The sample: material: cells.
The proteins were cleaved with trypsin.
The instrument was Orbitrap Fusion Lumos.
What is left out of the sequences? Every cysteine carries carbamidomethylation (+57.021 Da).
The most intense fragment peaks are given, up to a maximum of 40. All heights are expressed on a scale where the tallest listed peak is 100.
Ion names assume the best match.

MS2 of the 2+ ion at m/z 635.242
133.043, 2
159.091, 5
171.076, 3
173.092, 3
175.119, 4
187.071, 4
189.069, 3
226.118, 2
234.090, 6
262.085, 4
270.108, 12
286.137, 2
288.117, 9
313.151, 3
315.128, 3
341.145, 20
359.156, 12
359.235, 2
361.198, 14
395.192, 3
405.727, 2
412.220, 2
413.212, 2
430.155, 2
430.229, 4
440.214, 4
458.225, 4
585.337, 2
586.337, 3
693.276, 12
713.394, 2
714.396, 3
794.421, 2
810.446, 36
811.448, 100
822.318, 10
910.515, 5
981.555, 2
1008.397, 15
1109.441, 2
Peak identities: {"y_1 +R": 175.119, "y_2 +W": 361.198, "y_5 +GCD": 693.276, "y_6 +E": 822.318, "y_7 +W": 1008.397, "y_8 +T": 1109.441, "b_2 +CT": 262.085, "b_3-H2O": 430.155, "a_1": 133.043, "a_2": 234.090, "imm W": 159.091}
Proposed sequence: CTWEGCDWR [confident, 99%]
Modifications: only the fixed ones
Formula: C53H72N16O17S2
Explained intensity: 23%
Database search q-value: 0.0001
Residues whose order the peaks leave open: G5-D7